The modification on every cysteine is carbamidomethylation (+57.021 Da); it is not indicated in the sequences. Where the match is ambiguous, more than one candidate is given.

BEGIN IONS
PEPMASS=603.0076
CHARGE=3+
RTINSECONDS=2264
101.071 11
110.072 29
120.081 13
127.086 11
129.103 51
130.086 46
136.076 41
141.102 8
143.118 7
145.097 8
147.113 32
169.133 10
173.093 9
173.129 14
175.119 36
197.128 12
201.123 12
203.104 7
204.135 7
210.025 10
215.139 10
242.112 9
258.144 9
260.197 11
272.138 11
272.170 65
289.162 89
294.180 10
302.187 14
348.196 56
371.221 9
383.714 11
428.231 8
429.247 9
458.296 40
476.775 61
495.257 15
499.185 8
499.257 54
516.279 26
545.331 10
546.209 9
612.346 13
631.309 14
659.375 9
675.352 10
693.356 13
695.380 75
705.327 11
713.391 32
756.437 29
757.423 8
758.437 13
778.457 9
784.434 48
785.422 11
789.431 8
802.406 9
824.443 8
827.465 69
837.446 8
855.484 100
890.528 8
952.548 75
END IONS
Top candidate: RAEAALTAAPPVNSPTLK
How sure: high
Mods: none
Chemical formula: C79H135N23O25
Mass error: +0.6 ppm
Bonds covered: 12 of 17
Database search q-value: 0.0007
Organism: Phaeodactylum tricornutum
Order not shown by the fragments: R1-A4, P15-T16
Labelled peaks: 147.11: y1, 260.20: y2, 458.30: y4, 545.33: y5, 659.38: y6, 758.44: y7, 952.55: y9, 476.78: y9(2+), 428.23: b4, 499.26: b5, 612.35: b6, 713.39: b7, 784.43: b8, 855.48: b9, 675.35: b14(2+), 129.10: y1-H2O, 130.09: y1-NH3, 695.38: b7-H2O, 348.20: b7-H2O(2+), 383.71: b8-H2O(2+), 837.45: b9-H2O, 516.28: b11-H2O(2+), 756.44: a8, 145.10: TA-CO internal, 169.13: PV-CO internal, 173.09: TA internal, 197.13: PV internal, 215.14: LT internal, 294.18: PPV internal, 495.26: PPVNS internal

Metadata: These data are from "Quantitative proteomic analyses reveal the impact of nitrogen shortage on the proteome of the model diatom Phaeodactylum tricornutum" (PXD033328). Sample organism: Phaeodactylum tricornutum. 20 µg protein stacked in NuPAGE gel, in-gel trypsin digestion, tip-based strong cation exchange into 4 fractions, C18 desalting; nanoLC (Reprosil C18, 140 min gradient) on Q Exactive HF, data-dependent MS/MS. Conditions of this sample: strain: Pt1 CCMP2561; material: cells; time: 7 days. enzyme=trypsin. Spectra were acquired by HCD fragmentation; the instrument was Q Exactive HF.